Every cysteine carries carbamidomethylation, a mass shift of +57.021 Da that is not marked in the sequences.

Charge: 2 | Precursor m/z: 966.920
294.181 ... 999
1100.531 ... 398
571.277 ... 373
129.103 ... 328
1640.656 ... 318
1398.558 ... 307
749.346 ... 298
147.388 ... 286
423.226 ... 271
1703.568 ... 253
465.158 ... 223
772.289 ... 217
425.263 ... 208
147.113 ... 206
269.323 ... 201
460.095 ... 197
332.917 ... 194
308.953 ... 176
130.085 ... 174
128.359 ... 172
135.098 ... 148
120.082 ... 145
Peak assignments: 294.18 y2, 129.10 y1-H2O, 749.35 y6-NH3, 423.23 y3, 465.16 b4, 147.11 y1, 130.09 y1-NH3, 120.08 immonium F
Possible sequences: {"YEGDMTHYVADDLEFK": "90%"}
Mods: none
Monoisotopic mass: 1931.8247 Da
Intensity explained: 43%
Cleavages seen: 4 of 15
Measured neutral mass: 1931.825 Da
Stretches of unproven order: Y1-D4, M5-L13

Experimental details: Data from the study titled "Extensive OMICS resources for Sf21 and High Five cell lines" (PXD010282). The study's record names Spodoptera frugiperda and Trichoplusia ni. The protease here was trypsin. Fragments with a clear isotope pattern were recalculated as singly charged ions.